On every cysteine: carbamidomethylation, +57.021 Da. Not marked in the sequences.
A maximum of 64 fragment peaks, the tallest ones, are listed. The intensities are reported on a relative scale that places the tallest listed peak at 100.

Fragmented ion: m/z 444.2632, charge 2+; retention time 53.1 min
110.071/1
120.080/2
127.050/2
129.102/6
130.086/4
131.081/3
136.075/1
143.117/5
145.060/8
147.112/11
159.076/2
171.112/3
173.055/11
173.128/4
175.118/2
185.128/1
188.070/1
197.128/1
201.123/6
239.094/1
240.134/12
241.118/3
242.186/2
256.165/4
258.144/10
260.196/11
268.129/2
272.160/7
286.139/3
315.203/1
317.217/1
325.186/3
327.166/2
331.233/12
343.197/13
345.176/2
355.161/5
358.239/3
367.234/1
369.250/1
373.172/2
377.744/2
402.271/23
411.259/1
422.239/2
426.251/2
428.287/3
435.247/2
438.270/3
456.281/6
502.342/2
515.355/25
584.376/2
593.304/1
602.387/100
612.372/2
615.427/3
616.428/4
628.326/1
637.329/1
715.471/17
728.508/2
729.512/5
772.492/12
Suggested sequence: GITALDGLK (high, 99%)
Mods: none; Precursor error: -0.6 ppm; Explained intensity: 21%; Bond coverage: 7 of 8; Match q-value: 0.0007; From protein: APRG1 tumor suppressor candidate (APRG1, Q8IVJ8); Organism: Homo sapiens; Neutral mass: 886.512 Da; Residues whose order the peaks leave open: G1-I2
Fragment assignments:
110.071/1 [none]
120.080/2 [none]
127.050/2 [none]
129.102/6 [y1-H2O]
130.086/4 [y1-NH3]
131.081/3 [none]
136.075/1 [none]
143.117/5 [a2]
145.060/8 [none]
147.112/11 [y1]
159.076/2 [none]
171.112/3 [b2]
173.055/11 [none]
173.128/4 [none]
175.118/2 [none]
185.128/1 [none]
188.070/1 [none]
197.128/1 [none]
201.123/6 [none]
239.094/1 [none]
240.134/12 [none]
241.118/3 [none]
242.186/2 [y2-H2O]
256.165/4 [none]
258.144/10 [none]
260.196/11 [y2]
268.129/2 [none]
272.160/7 [b3]
286.139/3 [none]
315.203/1 [a4]
317.217/1 [y3]
325.186/3 [b4-H2O]
327.166/2 [none]
331.233/12 [none]
343.197/13 [b4]
345.176/2 [none]
355.161/5 [none]
358.239/3 [none]
367.234/1 [none]
369.250/1 [none]
373.172/2 [none]
377.744/2 [none]
402.271/23 [none]
411.259/1 [none]
422.239/2 [none]
426.251/2 [none]
428.287/3 [a5]
435.247/2 [none]
438.270/3 [b5-H2O]
456.281/6 [b5]
502.342/2 [none]
515.355/25 [none]
584.376/2 [none]
593.304/1 [none]
602.387/100 [none]
612.372/2 [none]
615.427/3 [none]
616.428/4 [none]
628.326/1 [b7]
637.329/1 [none]
715.471/17 [none]
728.508/2 [none]
729.512/5 [none]
772.492/12 [none]

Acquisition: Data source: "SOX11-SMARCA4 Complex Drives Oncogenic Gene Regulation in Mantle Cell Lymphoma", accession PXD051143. The analysed material came from Homo sapiens. Sample details: strain: JVM2; material: nuclear protein extract; genotype: BioID2 only (control); treatment: doxycycline 0.1 ug/mL and biotin 50 uM; time: 24 h; extract: streptavidin pull-down of biotinylated proteins. Digest: trypsin. Instrument: Orbitrap Fusion Lumos (fragmentation by HCD).